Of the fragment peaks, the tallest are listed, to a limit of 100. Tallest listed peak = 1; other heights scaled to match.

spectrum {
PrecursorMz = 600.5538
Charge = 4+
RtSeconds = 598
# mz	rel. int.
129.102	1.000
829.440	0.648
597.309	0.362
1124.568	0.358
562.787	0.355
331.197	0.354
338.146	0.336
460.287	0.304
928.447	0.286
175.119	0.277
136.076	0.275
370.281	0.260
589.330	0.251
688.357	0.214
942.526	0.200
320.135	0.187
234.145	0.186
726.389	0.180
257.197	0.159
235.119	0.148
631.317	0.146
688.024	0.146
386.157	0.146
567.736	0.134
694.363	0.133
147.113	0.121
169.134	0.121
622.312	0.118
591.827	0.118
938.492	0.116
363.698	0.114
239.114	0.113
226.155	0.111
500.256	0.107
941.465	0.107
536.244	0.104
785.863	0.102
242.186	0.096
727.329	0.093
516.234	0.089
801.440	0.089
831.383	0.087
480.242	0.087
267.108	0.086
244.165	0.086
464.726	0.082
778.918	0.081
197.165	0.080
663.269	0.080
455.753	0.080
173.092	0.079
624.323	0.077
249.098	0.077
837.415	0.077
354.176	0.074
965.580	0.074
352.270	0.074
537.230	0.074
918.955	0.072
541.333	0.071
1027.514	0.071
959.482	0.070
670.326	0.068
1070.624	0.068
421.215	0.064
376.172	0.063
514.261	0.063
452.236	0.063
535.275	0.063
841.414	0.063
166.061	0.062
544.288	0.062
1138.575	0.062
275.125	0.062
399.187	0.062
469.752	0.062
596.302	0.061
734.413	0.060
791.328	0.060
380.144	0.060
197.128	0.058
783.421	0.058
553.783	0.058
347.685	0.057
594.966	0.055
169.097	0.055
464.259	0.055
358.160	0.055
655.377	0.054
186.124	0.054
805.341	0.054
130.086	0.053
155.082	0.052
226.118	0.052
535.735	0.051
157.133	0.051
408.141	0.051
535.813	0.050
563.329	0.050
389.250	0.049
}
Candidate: AEHPKTHVTHHPVSDHEATLR [confident, 99%]
Modified residues: none
Monoisotopic mass: 2398.1890 Da
Error: -1.2 ppm
Fragment annotation: 175.119 y1 | 389.250 y3 | 460.287 y4 | 589.330 y5 | 726.389 y6 | 363.698 y6^2+ | 841.414 y7 | 421.215 y7^2+ | 928.447 y8 | 464.726 y8^2+ | 1027.514 y9 | 514.261 y9^2+ | 1124.568 y10 | 562.787 y10^2+ | 631.317 y11^2+ | 918.955 y16^2+ | 688.024 y18^3+ | 338.146 b3 | 1138.575 b10 | 837.415 b15^2+ | 186.124 y3-H2O^2+ | 553.783 y10-H2O^2+ | 622.312 y11-H2O^2+ | 320.135 b3-H2O | 173.092 a2 | 596.302 prec-NH3^4+ | 358.160 int THH-H2O | 376.172 int THH | 399.187 int PVSD | 464.259 int HPKT | 536.244 int PVSDH | 563.329 int PKTHV | 688.357 y18^3+ isotope

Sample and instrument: The sample derives from Homo sapiens. The technique used to fragment the peptides was HCD.